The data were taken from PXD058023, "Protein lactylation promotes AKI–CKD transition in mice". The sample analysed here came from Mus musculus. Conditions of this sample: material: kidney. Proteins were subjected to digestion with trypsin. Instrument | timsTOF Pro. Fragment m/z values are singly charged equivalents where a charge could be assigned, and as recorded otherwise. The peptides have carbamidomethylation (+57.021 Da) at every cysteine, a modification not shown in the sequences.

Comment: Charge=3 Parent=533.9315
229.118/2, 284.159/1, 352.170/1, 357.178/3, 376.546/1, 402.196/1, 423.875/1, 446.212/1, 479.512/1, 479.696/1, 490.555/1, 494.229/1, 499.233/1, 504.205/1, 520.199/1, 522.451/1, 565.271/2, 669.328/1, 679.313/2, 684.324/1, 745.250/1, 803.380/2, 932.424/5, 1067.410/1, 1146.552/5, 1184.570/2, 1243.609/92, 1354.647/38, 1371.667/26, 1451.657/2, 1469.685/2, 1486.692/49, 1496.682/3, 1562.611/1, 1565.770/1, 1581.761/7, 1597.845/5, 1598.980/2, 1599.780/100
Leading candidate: IDQPK(hib)ETHAFGRD
Estimated probability: 0.90
Mods: hydroxyisobutyrylation on K5
Molecular formula: C69H106N20O24
Error: +2.4 ppm
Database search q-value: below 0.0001
Order not shown by the fragments: T7-H8, A9-D13
Ions assigned:
| m/z | ion |
|---|---|
| 229.118 | b2 |
| 357.178 | b3 |
| 402.196 | y7++ |
| 565.271 | y5 |
| 684.324 | y6-H2O |
| 803.380 | y7 |
| 932.424 | y8 |
| 1146.552 | y9 |
| 1243.609 | y10 |
| 1354.647 | y11-NH3 |
| 1371.667 | y11 |
| 1486.692 | y12 |
| 1599.780 | parent |